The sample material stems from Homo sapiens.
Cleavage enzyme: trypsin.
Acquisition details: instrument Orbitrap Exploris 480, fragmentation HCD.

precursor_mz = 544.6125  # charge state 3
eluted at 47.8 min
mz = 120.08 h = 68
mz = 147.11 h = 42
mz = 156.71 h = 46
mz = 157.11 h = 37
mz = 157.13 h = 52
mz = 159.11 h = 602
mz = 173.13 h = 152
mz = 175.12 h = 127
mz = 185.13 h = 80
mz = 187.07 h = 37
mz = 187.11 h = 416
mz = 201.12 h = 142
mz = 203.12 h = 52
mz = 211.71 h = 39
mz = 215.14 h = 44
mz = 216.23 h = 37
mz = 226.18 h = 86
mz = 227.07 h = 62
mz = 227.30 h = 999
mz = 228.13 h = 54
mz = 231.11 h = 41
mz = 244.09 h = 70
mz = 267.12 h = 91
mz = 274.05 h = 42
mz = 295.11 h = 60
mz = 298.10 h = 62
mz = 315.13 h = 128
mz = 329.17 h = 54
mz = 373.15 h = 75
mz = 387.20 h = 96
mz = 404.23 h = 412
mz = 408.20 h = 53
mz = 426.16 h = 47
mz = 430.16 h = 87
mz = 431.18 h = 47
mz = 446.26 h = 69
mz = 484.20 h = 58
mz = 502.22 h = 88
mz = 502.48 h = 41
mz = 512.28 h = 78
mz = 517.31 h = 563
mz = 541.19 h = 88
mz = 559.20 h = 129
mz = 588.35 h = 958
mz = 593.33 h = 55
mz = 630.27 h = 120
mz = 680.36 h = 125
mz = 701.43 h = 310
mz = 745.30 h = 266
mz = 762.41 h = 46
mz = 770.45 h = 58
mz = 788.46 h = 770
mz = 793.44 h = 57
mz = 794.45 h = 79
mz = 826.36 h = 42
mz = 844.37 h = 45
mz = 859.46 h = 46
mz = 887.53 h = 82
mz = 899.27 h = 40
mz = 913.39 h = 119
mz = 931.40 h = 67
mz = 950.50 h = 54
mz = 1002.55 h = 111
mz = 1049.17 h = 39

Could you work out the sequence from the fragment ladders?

Precursor record: m/z 544.6125 | charge 3+ | neutral mass 1630.816 Da.

y fragments, read from the C-terminus, starting with one water and one proton (19.018):
y1 175.12: +156.10 = R
y3 404.23: +229.11 = a gap that could be Q + T
y4 517.31: +113.08 = L/I
y5 588.35: +71.04 = A
y6 701.43: +113.08 = L/I
y7 788.46: +87.03 = S
y8 887.53: +99.07 = V
y9 1002.55: +115.02 = D
What remains between the final y ion and the whole peptide (MH+)? 629.27 = a gap (residues unknown)

b ladder as read from the N-terminus, with a proton (1.007) as the base:
b2 187.11: +186.10 = a gap that could be S + V
b4 431.18: +244.07 = a gap that could be D + E, or M(+15.99) + P
b5 502.22: +71.04 = A
b6 630.27: +128.05 = Q
b7 745.30: +115.03 = D
b8 844.37: +99.07 = V
b9 931.40: +87.03 = S

These steps get as far as {186.10}{244.07}AQDVSLAL{229.11}R, leaving the gaps open. L = Leu or Ile.

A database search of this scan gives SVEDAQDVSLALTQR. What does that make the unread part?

- SV: calculated 186.100, observed 186.10
- ED: calculated 244.070, observed 244.07
- TQ: calculated 229.106, observed 229.11
Total: 1630.816 Da calculated, 1630.816 Da from the precursor.

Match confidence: 99%
Ion assignments: 175.12 (y(1)), 404.23 (y(3)), 517.31 (y(4)), 588.35 (y(5)), 701.43 (y(6)), 788.46 (y(7)), 887.53 (y(8)), 1002.55 (y(9)), 187.11 (b(2)), 431.18 (b(4)), 502.22 (b(5)), 630.27 (b(6)), 745.30 (b(7)), 844.37 (b(8)), 931.40 (b(9)), 157.11 (y(1)-H2O), 387.20 (y(3)-NH3), 770.45 (y(7)-H2O), 484.20 (b(5)-H2O), 826.36 (b(8)-H2O), 913.39 (b(9)-H2O), 159.11 (a(2)), 157.13 (int. LA-CO), 173.13 (int. SL-CO), 185.13 (int. LA), 187.07 (int. DA), 201.12 (int. SL), 215.14 (int. LT), 244.09 (int. QD), 315.13 (int. DAQ), 430.16 (int. DAQD)